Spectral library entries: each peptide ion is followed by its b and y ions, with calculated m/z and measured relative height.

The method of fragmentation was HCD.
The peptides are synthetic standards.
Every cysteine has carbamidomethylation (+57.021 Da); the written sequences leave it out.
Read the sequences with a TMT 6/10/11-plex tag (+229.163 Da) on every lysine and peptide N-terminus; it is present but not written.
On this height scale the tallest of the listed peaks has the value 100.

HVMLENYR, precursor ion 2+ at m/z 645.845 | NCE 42
175.119	100	y1
338.182	6	y2
367.229	23	b1
452.225	11	y3
466.298	16	b2
581.268	2	y4
597.338	14	b3
694.352	8	y5
710.422	2	b4
825.392	6	y6
839.465	4	b5
924.461	9	y7
953.508	2	b6
1116.571	2	b7

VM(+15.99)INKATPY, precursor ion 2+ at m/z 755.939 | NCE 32
279.134	31	y2
329.239	35	b1
380.182	6	y3
476.274	8	b2
530.833	12	b5^2
566.352	31	b6^2
589.358	4	b3
616.875	100	b7^2
665.402	2	b8^2
703.401	5	b4
808.477	9	y5
922.520	15	y6
1035.604	12	y7
1060.659	1	b5
1131.696	5	b6
1182.639	9	y8
1232.744	6	b7

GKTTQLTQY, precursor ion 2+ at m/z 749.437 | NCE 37
182.081	5	y1
287.192	2	b1
310.140	4	y2
411.187	2	y3
423.776	19	b4^2
487.805	100	b5^2
544.347	51	b6^2
594.871	35	b7^2
644.450	4	b2
658.901	16	b8^2
745.497	3	b3
846.545	5	b4
974.604	16	b5
1087.688	7	b6
1188.735	4	b7

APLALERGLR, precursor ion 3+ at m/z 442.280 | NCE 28
175.119	66	y1
251.166	78	y4^2
301.207	59	b1
315.688	4	y5^2
345.224	37	y3
398.260	8	b2
407.748	8	y7^2
490.808	24	b7^2
501.326	5	y4
511.344	72	b3
512.817	73	y9^2
519.319	15	b8^2
575.861	83	b9^2
582.381	100	b4
695.465	16	b5
824.508	24	b6

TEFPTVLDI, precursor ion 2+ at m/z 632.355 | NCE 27
132.102	15	y1
247.129	53	y2
360.213	19	y3
460.260	7	b2
607.329	40	b3
657.382	5	y6
805.429	54	b5
904.498	100	b6
1017.582	35	b7
1132.609	21	b8

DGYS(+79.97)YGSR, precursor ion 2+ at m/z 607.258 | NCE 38
175.119	100	y1
262.151	7	y2
319.172	16	y3
345.197	58	b1
402.219	27	b2
482.236	41	y4
565.282	31	b3

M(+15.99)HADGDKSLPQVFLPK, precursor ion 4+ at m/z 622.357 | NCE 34
237.168	19	y2^2
293.154	1	b3^2
293.710	1	y3^2
350.668	2	b4^2
376.276	13	y1
410.550	2	b7^3
439.560	11	b8^3
473.328	100	y2
477.255	17	b9^3
509.606	5	b10^3
552.292	36	b11^3
585.315	13	b12^3
586.413	9	y3
615.321	3	b7^2
634.338	1	b13^3
658.837	5	b8^2
700.329	1	b4
715.379	35	b9^2
733.481	8	y4
827.935	17	b11^2
832.549	1	y5
872.377	1	b6
877.469	11	b12^2
951.003	6	b13^2

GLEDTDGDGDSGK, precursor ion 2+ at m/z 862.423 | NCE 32
287.192	13	b1
376.276	16	y1
400.276	18	b2
433.297	15	y2
520.329	97	y3
529.318	24	b3
635.356	5	y4
644.345	85	b4
692.378	98	y5
745.393	9	b5
807.405	7	y6
860.420	100	b6
864.426	95	y7
917.441	6	b7
979.453	10	y8
1032.468	76	b8
1080.501	47	y9
1089.490	4	b9
1195.528	18	y10
1204.517	55	b10
1291.549	5	b11
1324.570	9	y11
1348.570	3	b12
1437.654	4	y12

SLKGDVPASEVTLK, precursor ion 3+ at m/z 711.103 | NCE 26
480.300	100	b5^2
529.834	50	b6^2
590.407	33	y3
613.879	17	b8^2
721.916	33	b10^2
771.451	33	b11^2
1073.640	17	y8
1172.709	33	y9

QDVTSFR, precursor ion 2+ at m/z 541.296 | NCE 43
175.119	100	y1
322.187	11	y2
409.219	9	y3
473.256	32	b2
510.267	18	y4
572.324	28	b3
609.336	35	y5
673.372	14	b4
760.404	15	b5